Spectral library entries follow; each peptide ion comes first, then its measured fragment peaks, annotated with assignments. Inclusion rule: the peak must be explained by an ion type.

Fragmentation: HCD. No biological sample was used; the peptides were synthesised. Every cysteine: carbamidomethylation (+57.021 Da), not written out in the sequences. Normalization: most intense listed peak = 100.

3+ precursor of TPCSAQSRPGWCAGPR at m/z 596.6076
127.087 : 9 <int(PG-CO)>
133.043 : 10 <C(cam) immonium>
155.082 : 7 <int(PG)>
171.113 : 12 <a2>
175.119 : 4 <y1>
199.108 : 7 <b2>
230.096 : 8 <int(PC-CO)>
255.146 : 4 <y2-NH3>
258.090 : 8 <int(PC)>
312.165 : 3 <y3-NH3>
560.259 : 3 <y5>
562.925 : 42 <y15+++>
572.279 : 11 <y10++>
590.606 : 3 <precursor-H2O+++>
627.798 : 4 <y11-NH3++>
636.308 : 16 <y11++>
671.826 : 28 <y12++>
706.834 : 4 <y13-NH3++>
715.342 : 80 <y13++>
786.846 : 8 <y14-NH3++>
795.358 : 100 <y14++>
843.884 : 15 <y15++>
900.415 : 14 <y8>
Probability correct: 99%

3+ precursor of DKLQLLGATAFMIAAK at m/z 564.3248
120.081 : 90 <F immonium>
129.102 : 89 <y1-H2O>
130.086 : 23 <y1-NH3>
147.113 : 33 <y1>
201.123 : 58 <y2-NH3>
284.198 : 20 <int(LLG)>
289.187 : 16 <y3>
291.170 : 100 <b5-NH3++>
533.315 : 34 <y5>
581.325 : 19 <b5-NH3>
598.357 : 33 <b5>
680.381 : 49 <y6>
751.419 : 23 <y7>
768.463 : 17 <b7>
980.521 : 22 <y10>
Probability correct: 98%